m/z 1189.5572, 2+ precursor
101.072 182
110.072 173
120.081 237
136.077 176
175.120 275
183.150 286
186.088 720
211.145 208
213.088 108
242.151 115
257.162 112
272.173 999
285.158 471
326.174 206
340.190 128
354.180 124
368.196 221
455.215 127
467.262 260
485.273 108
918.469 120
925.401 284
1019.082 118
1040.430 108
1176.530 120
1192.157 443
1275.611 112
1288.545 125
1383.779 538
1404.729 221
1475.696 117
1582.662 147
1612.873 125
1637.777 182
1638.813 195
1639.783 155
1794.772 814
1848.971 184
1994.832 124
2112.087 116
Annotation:
101.072,immonium Q
120.081,immonium F
136.077,immonium Y
175.120,y1
186.088,b2
257.162,a3
285.158,b3
326.174,LPD internal
925.401,y7
1040.430,y8
1288.545,y10
1582.662,y12
1794.772,y14
Putative IDs:
1) ANVVSLPDFFTFDQQSDEYR (good)
Formula: C107H152N26O36
Precursor mass error: +5.7 ppm
Share of listed intensity explained: 40%
Cleavages seen: 8 of 19
Order taken from the database: A1-N2, V4-L6, P7-D8, T11-F12, Q14-Y19

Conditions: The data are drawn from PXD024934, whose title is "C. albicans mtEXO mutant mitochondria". Source species: Candida albicans. Recorded for this sample: material: isolated mitochondria; extract: FASP trypsin digest. The proteins were cleaved with trypsin. Peptides were fragmented with HCD and the spectra were recorded on LTQ Orbitrap Elite.